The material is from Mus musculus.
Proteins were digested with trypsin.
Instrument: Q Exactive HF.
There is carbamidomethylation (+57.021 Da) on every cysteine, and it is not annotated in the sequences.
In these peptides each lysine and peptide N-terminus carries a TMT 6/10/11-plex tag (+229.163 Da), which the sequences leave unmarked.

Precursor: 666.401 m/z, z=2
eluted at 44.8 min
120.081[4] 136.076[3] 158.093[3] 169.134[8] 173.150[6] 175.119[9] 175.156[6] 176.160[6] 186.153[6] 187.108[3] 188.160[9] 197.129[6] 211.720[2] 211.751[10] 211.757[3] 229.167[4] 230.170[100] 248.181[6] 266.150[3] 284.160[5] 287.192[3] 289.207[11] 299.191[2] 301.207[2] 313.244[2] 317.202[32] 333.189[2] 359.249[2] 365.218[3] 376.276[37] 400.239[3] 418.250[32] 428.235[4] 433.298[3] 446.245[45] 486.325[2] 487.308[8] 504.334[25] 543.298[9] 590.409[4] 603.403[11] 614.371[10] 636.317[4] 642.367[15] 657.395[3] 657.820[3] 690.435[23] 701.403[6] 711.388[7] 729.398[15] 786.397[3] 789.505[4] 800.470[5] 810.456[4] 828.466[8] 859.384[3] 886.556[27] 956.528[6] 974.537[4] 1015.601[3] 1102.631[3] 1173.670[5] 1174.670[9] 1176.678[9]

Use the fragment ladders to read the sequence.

The precursor's neutral mass is 1330.787 Da, given m/z 666.401 and charge 2+.

y series read C-terminus first; origin at water plus a proton (19.018):
y1 376.276: +357.258 = K(+229.16)
y2 504.334: +128.058 = Q
y3 603.403: +99.069 = V
y4 690.435: +87.032 = S
y5 789.505: +99.070 = V
y6 886.556: +97.051 = P
y7 1015.601: +129.045 = E
Gap from the last y ion to MH+: 316.19 = S with the terminal +229.16

Starting from a proton (1.007), the b series reads from the N-terminus:
b1 317.202: +316.195 = S with the terminal +229.16
b2 446.245: +129.043 = E
b3 543.298: +97.053 = P
b4 642.367: +99.069 = V
b5 729.398: +87.031 = S
b6 828.466: +99.068 = V
b7 956.528: +128.062 = Q
Whole peptide (MH+, less water) minus the last b ion: 357.26 = K(+229.16)

Matched to SEPVSVQK, 1330.786 Da calc.

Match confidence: very strong
Matched peaks: int PV-CO 169.134 | int VS 187.108 | int PV 197.129 | whole tag 230.170 | int PVS-H2O 266.150 | int PVS 284.160 | a(1) 289.207 | b(1) 317.202 | y(1)-NH3 359.249 | y(1) 376.276 | a(2) 418.250 | b(2)-H2O 428.235 | b(2) 446.245 | y(2)-H2O 486.325 | y(2)-NH3 487.308 | y(2) 504.334 | b(3) 543.298 | y(3) 603.403 | a(4) 614.371 | b(4) 642.367 | p-H2O(2+) 657.395 | y(4) 690.435 | a(5) 701.403 | b(5)-H2O 711.388 | b(5) 729.398 | y(5) 789.505 | a(6) 800.470 | b(6)-H2O 810.456 | b(6) 828.466 | y(6) 886.556 | b(7) 956.528 | y(7) 1015.601